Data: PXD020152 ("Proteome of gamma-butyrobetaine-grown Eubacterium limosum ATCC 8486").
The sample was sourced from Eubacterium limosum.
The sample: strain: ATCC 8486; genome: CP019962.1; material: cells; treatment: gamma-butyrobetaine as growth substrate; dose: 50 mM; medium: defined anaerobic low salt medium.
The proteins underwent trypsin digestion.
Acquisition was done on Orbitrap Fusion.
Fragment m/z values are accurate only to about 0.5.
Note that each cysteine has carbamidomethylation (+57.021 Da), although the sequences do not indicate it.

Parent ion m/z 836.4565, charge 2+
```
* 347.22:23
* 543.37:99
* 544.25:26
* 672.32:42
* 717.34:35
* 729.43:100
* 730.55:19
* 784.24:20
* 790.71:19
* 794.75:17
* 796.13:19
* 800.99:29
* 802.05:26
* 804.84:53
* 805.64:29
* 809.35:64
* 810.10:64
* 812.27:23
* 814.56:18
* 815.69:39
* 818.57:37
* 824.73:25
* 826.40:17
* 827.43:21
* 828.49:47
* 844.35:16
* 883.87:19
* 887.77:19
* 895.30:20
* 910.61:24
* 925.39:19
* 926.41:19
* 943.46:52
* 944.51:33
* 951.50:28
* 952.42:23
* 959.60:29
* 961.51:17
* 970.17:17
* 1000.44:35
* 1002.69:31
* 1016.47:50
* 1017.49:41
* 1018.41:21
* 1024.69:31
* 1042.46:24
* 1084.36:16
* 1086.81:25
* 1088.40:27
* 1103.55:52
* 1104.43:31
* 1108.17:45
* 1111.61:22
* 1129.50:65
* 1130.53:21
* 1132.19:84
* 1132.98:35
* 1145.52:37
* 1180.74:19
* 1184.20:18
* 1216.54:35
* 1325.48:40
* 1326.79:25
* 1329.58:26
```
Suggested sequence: N[Deamidated]AGVLLSGMVGEPVSIK
Estimated confidence: 0.98
Mods: deamidation on N1 | Elemental formula: C73H126N18O24S | Monoisotopic mass: 1670.8913 Da | Matched intensity: 44% | Backbone bonds with an ion: 10 of 16 | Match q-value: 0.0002
Assigned peaks: y3 at 347.22, y5 at 543.37, y5 M+1 at 544.25, y6 at 672.32, y7 at 729.43, y7 M+1 at 730.55, b9-H2O at 826.40, y8 at 828.49, b9 at 844.35, b10-H2O at 925.39, b10 at 943.46, b10 M+1 at 944.51, y9 at 959.60, b11 at 1000.44, y10 at 1016.47, y10 M+1 at 1017.49, y11 at 1103.55, y11 M+1 at 1104.43, b12 at 1129.50, b12 M+1 at 1130.53, y12 at 1216.54, b14 at 1325.48, y13 at 1329.58